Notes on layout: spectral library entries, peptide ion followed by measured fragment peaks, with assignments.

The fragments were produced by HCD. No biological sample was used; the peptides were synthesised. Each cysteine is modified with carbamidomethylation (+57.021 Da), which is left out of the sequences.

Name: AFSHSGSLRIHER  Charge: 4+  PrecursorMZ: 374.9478
110.071 83 "immonium H"
112.087 7 "immonium R-NH3"
115.086 6
116.071 4
120.081 100 "immonium F"
129.102 32
130.086 4
136.076 4
138.066 3
145.061 4 "internal-SG"
147.113 5
152.082 9
158.092 6 "y1-NH3"
162.091 5
166.061 9
167.093 8
173.129 3
175.119 44 "y1"
179.092 9
191.118 15 "a2"
195.088 6
197.103 13 "internal-SH-CO"
207.088 6 "internal-SH-H2O"
207.113 7
208.072 10
223.083 9
225.098 34 "internal-SH"
226.123 4
228.135 4
232.093 5 "internal-SGS"
261.156 6
266.124 7
276.109 5
294.119 20
296.953 3
304.162 6 "y2"
347.184 4
362.216 4
365.194 7
372.189 4
391.879 7
393.188 11
397.883 9 "y10^3+"
441.220 13 "y3"
475.764 5 "y8-NH3^2+"
484.275 15 "y8^2+"
488.282 5
501.277 7
518.785 7 "y9-H2O^2+"
519.280 11 "y9-NH3^2+"
527.791 63 "y9^2+"
532.784 11
537.282 4 "y4-NH3"
554.304 17 "y4"
596.317 6 "y10^2+"
596.827 4
639.837 5 "y11^2+"
693.378 7 "y5-NH3"
723.427 4
751.421 4
852.468 4
880.462 5
898.475 5
1037.543 4 "y9-NH3"
Confidence in the match: 0.99